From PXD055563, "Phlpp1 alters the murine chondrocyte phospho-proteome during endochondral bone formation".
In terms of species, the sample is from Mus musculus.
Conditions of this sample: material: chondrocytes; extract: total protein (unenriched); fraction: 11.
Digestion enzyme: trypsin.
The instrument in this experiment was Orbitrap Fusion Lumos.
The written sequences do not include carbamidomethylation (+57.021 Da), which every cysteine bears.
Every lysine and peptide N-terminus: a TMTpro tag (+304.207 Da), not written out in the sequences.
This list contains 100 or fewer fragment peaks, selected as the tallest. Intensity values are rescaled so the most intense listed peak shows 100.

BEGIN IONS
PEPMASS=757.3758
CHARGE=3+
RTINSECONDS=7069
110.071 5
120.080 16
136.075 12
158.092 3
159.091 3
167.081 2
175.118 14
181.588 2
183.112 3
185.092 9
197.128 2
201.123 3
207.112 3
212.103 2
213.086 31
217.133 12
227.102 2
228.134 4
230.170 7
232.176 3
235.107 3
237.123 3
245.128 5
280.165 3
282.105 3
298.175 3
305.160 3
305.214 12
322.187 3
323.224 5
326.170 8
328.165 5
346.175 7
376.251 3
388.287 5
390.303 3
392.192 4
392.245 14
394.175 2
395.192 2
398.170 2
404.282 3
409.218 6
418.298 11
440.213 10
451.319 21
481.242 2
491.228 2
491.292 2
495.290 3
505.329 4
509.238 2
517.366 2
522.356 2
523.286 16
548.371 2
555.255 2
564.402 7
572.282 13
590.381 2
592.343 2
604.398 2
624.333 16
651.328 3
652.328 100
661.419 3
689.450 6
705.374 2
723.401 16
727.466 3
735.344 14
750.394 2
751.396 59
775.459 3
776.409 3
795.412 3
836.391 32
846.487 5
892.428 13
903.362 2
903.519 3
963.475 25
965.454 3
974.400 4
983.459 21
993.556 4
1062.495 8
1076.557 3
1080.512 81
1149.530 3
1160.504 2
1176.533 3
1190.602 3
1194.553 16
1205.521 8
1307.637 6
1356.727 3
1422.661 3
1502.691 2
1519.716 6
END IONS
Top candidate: SMEVPDLNPFTYYSFR
P(correct): 0.99
Modifications: only the fixed ones
Theoretical neutral mass: 2269.1050 Da
Share of listed intensity explained: 76%
From protein: Protein sidekick-2 (Sdk2, Q6V4S5)
Position in protein: 1059-1074
Observed mass: 2269.106 Da
Residues the ladder does not order: none
Peak assignments: 652.328 -> b3, 1080.512 -> y8, 751.396 -> b4, 836.391 -> y6, 213.086 -> PD internal, 963.475 -> b6, 983.459 -> y7, 523.286 -> b2, 1194.553 -> y9, 624.333 -> a3, 723.401 -> a4, 120.080 -> imm(F), 735.344 -> y5, 392.245 -> b1, 175.118 -> y1, 572.282 -> y4, 136.075 -> imm(Y), 217.133 -> PF-CO internal, 305.214 -> cleaved tag, 440.213 -> PDLN internal, 185.092 -> PD-CO internal, 326.170 -> EVP internal, 1062.495 -> y8-H2O, 346.175 -> PFT internal, 1307.637 -> y10, 409.218 -> y3, 1519.716 -> y12, 245.128 -> PF internal, 328.165 -> PFT-H2O internal, 392.192 -> y3-NH3, 228.134 -> LN internal, 158.092 -> y1-NH3, 207.112 -> SF-CO internal, 1076.557 -> b7, 1422.661 -> y11, 1190.602 -> b8, 322.187 -> y2, 495.290 -> a2, 965.454 -> y7-H2O, 305.160 -> y2-NH3, 235.107 -> SF internal, 1176.533 -> y9-H2O, 509.238 -> PFTY internal, 197.128 -> VP internal, 555.255 -> y4-NH3, 212.103 -> NP internal, 398.170 -> YSF internal, 1502.691 -> y12-NH3